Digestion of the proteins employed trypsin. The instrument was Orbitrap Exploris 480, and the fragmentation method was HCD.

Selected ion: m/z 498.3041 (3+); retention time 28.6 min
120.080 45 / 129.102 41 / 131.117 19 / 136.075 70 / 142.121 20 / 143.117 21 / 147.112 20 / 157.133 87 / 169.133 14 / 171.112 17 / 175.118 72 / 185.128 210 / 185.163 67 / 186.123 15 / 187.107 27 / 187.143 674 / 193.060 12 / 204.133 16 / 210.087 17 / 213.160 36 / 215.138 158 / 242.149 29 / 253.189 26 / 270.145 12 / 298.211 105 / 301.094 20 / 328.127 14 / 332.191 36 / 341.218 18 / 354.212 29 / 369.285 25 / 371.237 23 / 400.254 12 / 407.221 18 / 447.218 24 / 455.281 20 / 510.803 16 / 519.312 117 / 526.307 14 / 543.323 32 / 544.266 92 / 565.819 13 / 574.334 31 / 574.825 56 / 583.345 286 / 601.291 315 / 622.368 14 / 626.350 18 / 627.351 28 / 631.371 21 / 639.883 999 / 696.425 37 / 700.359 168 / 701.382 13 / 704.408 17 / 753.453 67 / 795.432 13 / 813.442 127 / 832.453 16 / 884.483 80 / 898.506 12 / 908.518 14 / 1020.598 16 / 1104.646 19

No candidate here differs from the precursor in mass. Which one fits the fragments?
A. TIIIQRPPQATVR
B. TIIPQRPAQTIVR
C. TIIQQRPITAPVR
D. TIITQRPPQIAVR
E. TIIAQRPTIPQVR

Answer: C, TIIQQRPITAPVR.

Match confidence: confident
Ions assigned:
  175.118 y1
  186.123 y3^2
  187.143 a2
  215.138 b2
  242.149 int IQ
  270.145 int TAP
  354.212 y3-NH3
  371.237 y3
  455.281 y8^2
  510.803 y9-NH3^2
  519.312 y9^2
  526.307 b9^2
  543.323 y5
  574.334 y10-H2O^2
  574.825 y10-NH3^2
  583.345 y10^2
  631.371 y11-NH3^2
  639.883 y11^2
  696.425 y12^2
  753.453 y7
  1020.598 y9-NH3
  1104.646 b10-H2O